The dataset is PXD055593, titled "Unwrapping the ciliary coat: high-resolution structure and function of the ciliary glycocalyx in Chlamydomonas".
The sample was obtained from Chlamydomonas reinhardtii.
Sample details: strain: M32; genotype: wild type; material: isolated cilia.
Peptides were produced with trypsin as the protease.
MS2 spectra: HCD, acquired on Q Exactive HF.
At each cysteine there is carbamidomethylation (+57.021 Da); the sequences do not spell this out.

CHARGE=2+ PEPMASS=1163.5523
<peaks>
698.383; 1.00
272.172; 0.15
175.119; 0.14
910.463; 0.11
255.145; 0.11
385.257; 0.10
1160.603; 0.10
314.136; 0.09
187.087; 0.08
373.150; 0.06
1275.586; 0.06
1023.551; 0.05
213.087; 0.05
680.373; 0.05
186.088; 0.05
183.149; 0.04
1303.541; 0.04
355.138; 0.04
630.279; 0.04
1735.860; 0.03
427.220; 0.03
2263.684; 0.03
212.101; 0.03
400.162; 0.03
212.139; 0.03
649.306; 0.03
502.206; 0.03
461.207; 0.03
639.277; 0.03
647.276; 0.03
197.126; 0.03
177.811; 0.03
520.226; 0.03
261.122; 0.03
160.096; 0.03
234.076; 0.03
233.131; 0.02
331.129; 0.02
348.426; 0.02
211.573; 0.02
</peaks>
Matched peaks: 175.119 y1; 272.172 y2; 385.257 y3; 698.383 y6; 910.463 y8; 1023.551 y9; 1160.603 y10; 1735.860 y15; 373.150 b3; 520.226 b4; 1303.541 b11; 255.145 y2-NH3; 680.373 y6-H2O; 355.138 b3-H2O; 502.206 b4-H2O; 186.088 int(GQ); 213.087 int(PD); 314.136 int(PSE); 400.162 int(FDH); 427.220 int(PSEL)
Candidate: EGWFAGQQFDHLPDPSELPR
Match probability: 99%
Theoretical neutral mass: 2325.0814 Da | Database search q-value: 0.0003 | Peptide ends: one end was not made by the enzyme